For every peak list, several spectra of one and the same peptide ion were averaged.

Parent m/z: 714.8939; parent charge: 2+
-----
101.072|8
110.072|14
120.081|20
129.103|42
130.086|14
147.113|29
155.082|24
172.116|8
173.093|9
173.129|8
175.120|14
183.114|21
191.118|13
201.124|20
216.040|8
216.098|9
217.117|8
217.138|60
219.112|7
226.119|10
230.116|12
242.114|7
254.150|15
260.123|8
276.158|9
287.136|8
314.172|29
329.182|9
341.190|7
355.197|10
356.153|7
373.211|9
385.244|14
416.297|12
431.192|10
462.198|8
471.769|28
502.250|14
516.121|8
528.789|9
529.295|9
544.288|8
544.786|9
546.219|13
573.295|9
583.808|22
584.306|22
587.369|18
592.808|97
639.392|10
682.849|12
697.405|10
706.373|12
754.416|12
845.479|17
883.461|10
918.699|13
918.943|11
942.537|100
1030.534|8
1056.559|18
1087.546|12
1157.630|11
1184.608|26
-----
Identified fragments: 173.129 a2 | 175.120 y1 | 183.114 b2-H2O | 201.124 b2 | 242.114 internal-SAT-H2O | 254.150 b3-H2O | 260.123 internal-SAT | 287.136 internal-ATN | 355.197 b4-H2O | 373.211 b4 | 416.297 y3 | 471.769 y9 2+ | 528.789 y10 2+ | 529.295 y10 2+ isotope | 584.306 b6 | 706.373 prec-NH3 2+ | 845.479 y8 | 942.537 y9 | 1056.559 y10 | 1157.630 y11
Ranked matches:
1) ISATNPGGLSDKLR, 99%
Molecular formula: C60H105N19O21; Monoisotopic mass: 1427.7732 Da; Explained intensity: 34%; Source protein: Methylated-DNA--protein-cysteine methyltransferase (ogt, P0AFH0); Residues: 54-67; Protein's organism: Escherichia coli; Residues whose order the peaks leave open: I1-S2, G7-D11, K12-L13

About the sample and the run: Source species: Escherichia coli. Fragmentation method: HCD.